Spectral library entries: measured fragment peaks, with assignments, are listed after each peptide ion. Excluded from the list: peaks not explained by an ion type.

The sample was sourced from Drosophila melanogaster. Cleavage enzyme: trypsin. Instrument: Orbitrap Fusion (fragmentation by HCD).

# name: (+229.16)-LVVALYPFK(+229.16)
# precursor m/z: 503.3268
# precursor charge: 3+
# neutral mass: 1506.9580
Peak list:
136.0756, int 100 <immonium Y>
612.4279, int 74 <b4>
541.3893, int 63 <b3>
523.3425, int 50 <y2>
620.3991, int 36 <y3>
376.2754, int 35 <y1>
Assignment confidence: 99%

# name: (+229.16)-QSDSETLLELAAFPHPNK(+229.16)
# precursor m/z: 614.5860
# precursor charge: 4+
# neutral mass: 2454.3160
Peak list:
587.3711, int 100 <y3>
120.0806, int 93 <immonium F>
376.2751, int 48 <y1>
235.1183, int 30 <internal PH>
776.3620, int 29 <b5>
230.1693, int 27 <intact tag>
859.3995, int 26 <b6-H2O>
877.4066, int 25 <b6>
110.0712, int 21 <immonium H>
821.4825, int 18 <y5>
560.2875, int 17 <b3>
990.4938, int 17 <b7>
647.3181, int 16 <b4>
207.1237, int 15 <internal PH-CO>
243.1335, int 15 <internal LE>
411.2453, int 14 <y5^2>
215.1382, int 13 <internal TL>
555.8170, int 10 <y8^2>
490.3174, int 9 <y2>
314.1709, int 7 <internal ELA>
849.4151, int 7 <a6>
748.3661, int 6 <a5>
358.2285, int 6 <b1>
385.2061, int 6 <internal ELAA>
185.1282, int 6 <internal LA>
520.2970, int 5 <y7^2>
972.4835, int 5 <b7-H2O>
296.1601, int 5 <internal ELA-H2O>
356.2179, int 5 <internal LLE>
473.2929, int 5 <y2-NH3>
256.1649, int 4 <internal LAA>
Assignment confidence: 99%